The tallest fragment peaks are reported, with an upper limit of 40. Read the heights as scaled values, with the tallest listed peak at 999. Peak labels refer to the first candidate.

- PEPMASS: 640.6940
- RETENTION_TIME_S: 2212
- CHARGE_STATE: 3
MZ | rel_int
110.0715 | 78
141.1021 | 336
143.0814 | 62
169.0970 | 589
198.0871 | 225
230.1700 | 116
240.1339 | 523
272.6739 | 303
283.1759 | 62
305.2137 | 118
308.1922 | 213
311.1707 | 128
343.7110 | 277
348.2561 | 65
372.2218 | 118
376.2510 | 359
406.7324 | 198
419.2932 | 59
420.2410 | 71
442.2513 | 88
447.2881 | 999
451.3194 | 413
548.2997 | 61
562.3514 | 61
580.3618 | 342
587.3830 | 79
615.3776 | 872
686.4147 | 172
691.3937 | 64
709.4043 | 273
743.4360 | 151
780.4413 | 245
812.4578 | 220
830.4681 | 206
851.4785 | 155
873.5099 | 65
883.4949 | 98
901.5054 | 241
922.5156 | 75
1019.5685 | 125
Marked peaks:
451.3194,y_1 +K(tmtpro)
580.3618,y_2 +E
709.4043,y_3 +E
780.4413,y_4 +A
851.4785,y_5 +A
922.5156,y_6 +A
1019.5685,y_7 +P
376.2510,b_1 +(tmtpro)-A
447.2881,b_2 +A
615.3776,b_4 +PA
686.4147,b_5 +A
743.4360,b_6 +G
830.4681,b_7 +S
901.5054,b_8 +A
562.3514,y_2-H2O
691.3937,y_3-H2O
812.4578,b_7-H2O
883.4949,b_8-H2O
348.2561,a_1
419.2932,a_2
587.3830,a_4
873.5099,a_8
141.1021,internal-AP-CO
143.0814,internal-AA
169.0970,internal-AP
240.1339,internal-APA
311.1707,internal-APAA
305.2137,cleaved tag
Interpretation: (tmtpro)-AAPAAGSAPAAAEEK(tmtpro) (0.99)
Precursor error: -0.4 ppm | Bond coverage: 13 of 14 | Species: Homo sapiens | Neutral mass: 1919.060 Da | Peptide ends: one end was not made by the enzyme

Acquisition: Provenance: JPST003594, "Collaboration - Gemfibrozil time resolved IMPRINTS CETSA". Sampled organism(s): Homo sapiens. Conditions of this sample: strain: PC3; fraction: 5. Protease for the digest: trypsin. How were the spectra acquired? On Q Exactive, using HCD.